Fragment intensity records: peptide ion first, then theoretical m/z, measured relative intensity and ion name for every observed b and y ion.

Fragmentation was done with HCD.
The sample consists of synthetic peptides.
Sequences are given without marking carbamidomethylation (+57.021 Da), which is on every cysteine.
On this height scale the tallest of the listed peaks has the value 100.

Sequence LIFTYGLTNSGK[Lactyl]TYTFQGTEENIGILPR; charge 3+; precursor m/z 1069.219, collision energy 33
175.119, Intensität 51 = y1
227.175, Intensität 40 = b2
272.172, Intensität 69 = y2
385.256, Intensität 68 = y3
555.361, Intensität 42 = y5
782.488, Intensität 18 = y7
911.531, Intensität 33 = y8
1141.621, Intensität 22 = y10
1198.643, Intensität 100 = y11
1326.701, Intensität 26 = y12
1473.770, Intensität 28 = y13

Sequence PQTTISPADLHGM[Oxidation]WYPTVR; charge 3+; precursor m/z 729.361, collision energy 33
175.119, Intensität 53 = y1
226.119, Intensität 100 = b2
274.187, Intensität 5 = y2
327.166, Intensität 35 = b3
428.214, Intensität 13 = b4
472.288, Intensität 49 = y4
541.298, Intensität 5 = b5
581.777, Intensität 26 = y9^2
635.351, Intensität 15 = y5
638.319, Intensität 13 = y10^2
695.832, Intensität 6 = y11^2
779.877, Intensität 47 = y13^2
821.430, Intensität 28 = y6
823.393, Intensität 34 = y14^2
879.935, Intensität 10 = y15^2
911.447, Intensität 8 = b9
930.459, Intensität 12 = y16^2
968.466, Intensität 10 = y7
980.983, Intensität 23 = y17^2
1025.487, Intensität 47 = y8
1162.546, Intensität 20 = y9
1275.630, Intensität 8 = y10
1558.747, Intensität 11 = y13

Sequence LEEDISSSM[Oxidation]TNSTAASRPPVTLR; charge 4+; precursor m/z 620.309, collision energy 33
175.119, Intensität 41 = y1
243.134, Intensität 100 = b2
288.203, Intensität 4 = y2
372.177, Intensität 11 = b3
419.767, Intensität 5 = y7^2
463.283, Intensität 10 = y8^2
487.203, Intensität 29 = b4
488.319, Intensität 4 = y4
498.801, Intensität 32 = y9^2
534.320, Intensität 69 = y10^2
584.844, Intensität 71 = y11^2
600.288, Intensität 13 = b5
628.359, Intensität 98 = y12^2
682.425, Intensität 25 = y6
685.381, Intensität 83 = y13^2
687.320, Intensität 7 = b6
735.905, Intensität 89 = y14^2
852.939, Intensität 9 = y16^2
896.455, Intensität 12 = y17^2
939.971, Intensität 14 = y18^2
1152.555, Intensität 7 = b22^2

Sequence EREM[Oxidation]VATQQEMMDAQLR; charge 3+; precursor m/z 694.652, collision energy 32
175.119, Intensität 100 = y1
288.203, Intensität 29 = y2
331.152, Intensität 23 = b5^2
416.262, Intensität 2 = y3
481.224, Intensität 3 = b8^2
487.299, Intensität 23 = y4
562.229, Intensität 1 = b4
602.326, Intensität 17 = y5
609.775, Intensität 19 = b10^2
625.287, Intensität 3 = y10^2
661.297, Intensität 32 = b5
675.295, Intensität 18 = b11^2
732.334, Intensität 3 = b6
733.366, Intensität 60 = y6
740.815, Intensität 3 = b12^2
834.381, Intensität 12 = y14^2
864.407, Intensität 24 = y7
954.418, Intensität 9 = b16^2
993.449, Intensität 20 = y8
1089.499, Intensität 7 = b9
1121.508, Intensität 7 = y9
1218.542, Intensität 4 = b10
1249.566, Intensität 24 = y10
1349.582, Intensität 4 = b11
1350.614, Intensität 8 = y11

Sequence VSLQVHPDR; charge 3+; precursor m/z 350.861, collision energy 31
175.119, Intensität 47 = y1
187.108, Intensität 22 = b2
194.103, Intensität 4 = y3^2
262.632, Intensität 18 = y4^2
290.146, Intensität 6 = y2
300.192, Intensität 1 = b3
312.167, Intensität 15 = y5^2
376.196, Intensität 24 = y6^2
387.199, Intensität 100 = y3
428.250, Intensität 10 = b4
432.738, Intensität 49 = y7^2
476.254, Intensität 100 = y8^2
524.258, Intensität 91 = y4
527.319, Intensität 1 = b5
623.326, Intensität 71 = y5
664.378, Intensität 1 = b6
751.385, Intensität 45 = y6
864.469, Intensität 1 = y7
876.457, Intensität 1 = b8

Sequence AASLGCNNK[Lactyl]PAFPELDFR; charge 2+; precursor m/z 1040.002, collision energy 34
143.081, Intensität 4 = b2
175.119, Intensität 24 = y1
230.114, Intensität 6 = b3
322.187, Intensität 59 = y2
437.214, Intensität 11 = y3
550.298, Intensität 7 = y4
776.394, Intensität 56 = y6
923.462, Intensität 12 = y7
994.499, Intensität 7 = y8
1091.552, Intensität 100 = y9
1291.668, Intensität 12 = y10
1405.711, Intensität 8 = y11
1519.754, Intensität 8 = y12